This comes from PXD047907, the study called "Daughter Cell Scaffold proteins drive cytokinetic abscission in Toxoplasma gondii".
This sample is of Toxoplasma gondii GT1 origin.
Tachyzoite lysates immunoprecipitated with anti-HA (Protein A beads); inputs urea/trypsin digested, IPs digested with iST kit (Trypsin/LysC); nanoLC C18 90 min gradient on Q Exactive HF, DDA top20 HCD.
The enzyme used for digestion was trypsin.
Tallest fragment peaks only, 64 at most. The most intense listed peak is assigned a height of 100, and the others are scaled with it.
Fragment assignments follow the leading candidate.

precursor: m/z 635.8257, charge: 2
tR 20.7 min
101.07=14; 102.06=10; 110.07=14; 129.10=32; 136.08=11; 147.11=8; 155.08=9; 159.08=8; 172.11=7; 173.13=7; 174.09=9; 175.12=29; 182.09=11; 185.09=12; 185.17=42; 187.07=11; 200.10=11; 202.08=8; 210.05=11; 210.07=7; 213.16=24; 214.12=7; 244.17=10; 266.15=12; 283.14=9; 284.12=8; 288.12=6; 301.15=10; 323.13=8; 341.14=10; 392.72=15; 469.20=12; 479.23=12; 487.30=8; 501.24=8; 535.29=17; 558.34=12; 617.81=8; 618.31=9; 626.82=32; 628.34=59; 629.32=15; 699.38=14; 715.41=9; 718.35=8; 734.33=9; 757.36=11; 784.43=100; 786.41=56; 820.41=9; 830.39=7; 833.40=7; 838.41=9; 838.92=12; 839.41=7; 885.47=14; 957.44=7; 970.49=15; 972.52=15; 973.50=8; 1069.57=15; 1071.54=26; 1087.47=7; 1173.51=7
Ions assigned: 175.12 y1+ +R, 487.30 y5+, 558.34 y6+ +A, 784.43 y8+ +PE, 392.72 y8++, 970.49 y10+ +GE, 1071.54 y11+ +T, 200.10 b2+ +QA, 301.15 b3+ +T, 182.09 b2-H2O+, 283.14 b3-H2O+, 284.12 b3-NH3+, 341.14 b4-NH3+, 469.20 b5-H2O+, 101.07 a1+, 172.11 a2+, 626.82 parent-H2O++, 214.12 int(AAA), 288.12 int(TGE), 102.06 immonium E
Proposed peptides: {"QATGEPEAAAAVR": "99%"}
Modified residues: none | Calculated monoisotopic mass: 1269.6313 Da | Error: +4.3 ppm | Share of listed intensity explained: 37% | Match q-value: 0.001 | Protein match: Replication factor-a protein 1 (Rpa1) subfamily protein (TGGT1_236080, S7VZM2) | Species: Toxoplasma gondii | Measured neutral mass: 1269.637 Da | Stretches of unproven order: Q1-A2, G4-E5, P6-E7, A9-V12